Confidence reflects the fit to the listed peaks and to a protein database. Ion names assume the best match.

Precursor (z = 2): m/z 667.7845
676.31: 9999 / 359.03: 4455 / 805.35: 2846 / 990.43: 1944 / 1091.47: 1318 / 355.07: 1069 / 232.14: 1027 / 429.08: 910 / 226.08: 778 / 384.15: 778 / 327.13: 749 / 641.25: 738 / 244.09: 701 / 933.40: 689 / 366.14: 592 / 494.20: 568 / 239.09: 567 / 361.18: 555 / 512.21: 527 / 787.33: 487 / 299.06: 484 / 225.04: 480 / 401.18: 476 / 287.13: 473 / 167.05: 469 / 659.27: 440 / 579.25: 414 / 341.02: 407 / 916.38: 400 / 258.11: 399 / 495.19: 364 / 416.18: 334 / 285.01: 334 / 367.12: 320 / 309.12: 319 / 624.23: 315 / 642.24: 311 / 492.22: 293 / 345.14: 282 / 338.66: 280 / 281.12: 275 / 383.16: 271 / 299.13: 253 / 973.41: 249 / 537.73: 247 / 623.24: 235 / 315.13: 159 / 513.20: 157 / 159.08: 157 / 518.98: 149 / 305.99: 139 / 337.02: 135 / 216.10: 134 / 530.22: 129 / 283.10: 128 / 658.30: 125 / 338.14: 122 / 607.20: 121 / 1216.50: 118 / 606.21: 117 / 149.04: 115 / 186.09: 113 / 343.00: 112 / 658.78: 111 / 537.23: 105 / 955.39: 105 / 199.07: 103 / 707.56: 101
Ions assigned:
232.14 y2 +GR
361.18 y3 +E
492.22 y4 +M
579.25 y5 +S
676.31 y6 +P
338.66 y6++
805.35 y7 +E
933.40 y8 +Q
990.43 y9 +G
1091.47 y10 +T
244.09 b2 +EN
345.14 b3 +T
530.22 b5 +GQ
787.33 y7-H2O
916.38 y8-NH3
973.41 y9-NH3
537.23 y10-H2O++
537.73 y10-NH3++
226.08 b2-H2O
327.13 b3-H2O
384.15 b4-H2O
512.21 b5-H2O
513.20 b5-NH3
641.25 b6-H2O
216.10 a2
658.78 p-H2O++
159.08 int TG
186.09 int GQ
258.11 int QE
287.13 int TGQ
315.13 int GQE
401.18 int NTGQ
416.18 int TGQE
Ranked matches:
* ENTGQEPSMEGR	99%
Modified residues: none
Error: -1.8 ppm
Bonds covered: 9 of 11
Measured neutral mass: 1333.554 Da
Stretches of unproven order: E1-N2, G11-R12

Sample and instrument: Sample from Homo sapiens. Fragmentation mode: HCD.